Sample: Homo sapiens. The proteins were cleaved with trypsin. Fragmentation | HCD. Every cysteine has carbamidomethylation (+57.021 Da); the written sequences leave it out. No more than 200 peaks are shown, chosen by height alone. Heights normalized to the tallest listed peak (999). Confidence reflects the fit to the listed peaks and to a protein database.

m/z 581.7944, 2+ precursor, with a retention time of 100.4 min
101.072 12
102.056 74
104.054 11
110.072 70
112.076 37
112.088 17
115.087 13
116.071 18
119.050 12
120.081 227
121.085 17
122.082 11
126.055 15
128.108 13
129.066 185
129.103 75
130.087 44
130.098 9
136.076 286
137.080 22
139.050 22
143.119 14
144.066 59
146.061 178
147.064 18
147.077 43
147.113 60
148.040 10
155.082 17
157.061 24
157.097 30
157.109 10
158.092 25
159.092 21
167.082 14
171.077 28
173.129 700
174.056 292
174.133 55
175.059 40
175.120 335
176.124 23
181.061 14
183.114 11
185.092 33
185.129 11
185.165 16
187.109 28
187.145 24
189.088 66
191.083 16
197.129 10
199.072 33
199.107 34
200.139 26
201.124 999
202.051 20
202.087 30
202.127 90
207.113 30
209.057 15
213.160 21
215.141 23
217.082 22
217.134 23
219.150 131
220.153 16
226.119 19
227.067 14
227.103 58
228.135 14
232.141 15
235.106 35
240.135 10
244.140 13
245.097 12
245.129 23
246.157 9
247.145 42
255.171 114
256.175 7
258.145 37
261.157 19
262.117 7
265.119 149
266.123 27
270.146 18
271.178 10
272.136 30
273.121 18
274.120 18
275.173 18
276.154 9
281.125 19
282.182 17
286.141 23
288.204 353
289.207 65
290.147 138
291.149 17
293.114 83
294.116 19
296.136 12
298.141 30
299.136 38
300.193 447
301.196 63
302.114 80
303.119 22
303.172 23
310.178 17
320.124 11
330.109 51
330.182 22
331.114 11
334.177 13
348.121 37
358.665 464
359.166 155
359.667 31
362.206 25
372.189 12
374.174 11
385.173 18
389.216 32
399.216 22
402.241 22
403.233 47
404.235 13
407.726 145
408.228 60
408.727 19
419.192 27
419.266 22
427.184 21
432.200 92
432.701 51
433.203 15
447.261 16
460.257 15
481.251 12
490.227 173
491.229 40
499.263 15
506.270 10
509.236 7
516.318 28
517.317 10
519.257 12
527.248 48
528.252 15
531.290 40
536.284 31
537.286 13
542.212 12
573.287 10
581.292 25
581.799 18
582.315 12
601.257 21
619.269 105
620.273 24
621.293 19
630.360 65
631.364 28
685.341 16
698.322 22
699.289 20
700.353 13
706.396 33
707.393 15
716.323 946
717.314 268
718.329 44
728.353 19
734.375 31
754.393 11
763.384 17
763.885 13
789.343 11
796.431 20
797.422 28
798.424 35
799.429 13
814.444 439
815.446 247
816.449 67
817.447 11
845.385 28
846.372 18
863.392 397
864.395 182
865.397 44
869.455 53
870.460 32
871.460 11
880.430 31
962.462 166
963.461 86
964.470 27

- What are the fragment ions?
  102.056 imm. E | 112.088 imm. R-NH3 | 120.081 imm. F | 121.085 imm. F M+1 | 157.109 y1-H2O | 158.092 y1-NH3 | 173.129 a2 | 174.133 a2 M+1 | 175.120 y1 | 176.124 y1 M+1 | 183.114 b2-H2O | 185.165 LV-CO internal | 199.107 PE-CO internal | 201.124 b2 | 202.127 b2 M+1 | 213.160 LV internal | 217.134 FP-CO internal | 219.150 VF-CO internal | 220.153 VF-CO internal M+1 | 227.103 PE internal | 245.129 FP internal | 247.145 VF internal | 272.136 y2-H2O | 273.121 y2-NH3 | 282.182 b3-H2O | 290.147 y2 | 291.149 y2 M+1 | 298.141 PEA internal | 300.193 b3 | 301.196 b3 M+1 | 358.665 y6^2+ | 359.166 y6^2+ M+1 | 359.667 y6^2+ M+2 | 374.174 FPE internal | 419.192 y3 | 419.266 a4 | 427.184 PEAE internal | 432.200 y7^2+ | 432.701 y7^2+ M+1 | 433.203 y7^2+ M+2 | 447.261 b4 | 490.227 y4 | 491.229 y4 M+1 | 542.212 PEAEN(deam) internal | 601.257 y5-H2O | 619.269 y5 | 620.273 y5 M+1 | 699.289 y6-NH3 | 716.323 y6 | 845.385 y7-H2O | 846.372 y7-NH3 | 863.392 y7 | 864.395 y7 M+1 | 865.397 y7 M+2 | 962.462 y8 | 963.461 y8 M+1 | 964.470 y8 M+2

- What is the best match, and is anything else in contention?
  SLVFPEAEN(deam)R (0.99)

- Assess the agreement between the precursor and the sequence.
  The computed m/z is 581.7906; the error is therefore +6.6 ppm.

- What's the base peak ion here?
  mz=201.124; ion=b2; description=the first 2 residues (SL), charge 1+

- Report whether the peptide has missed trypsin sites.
  There are none.

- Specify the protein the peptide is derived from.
  Ornithine transcarbamylase, mitochondrial (OTC, P00480), residues 321 to 330.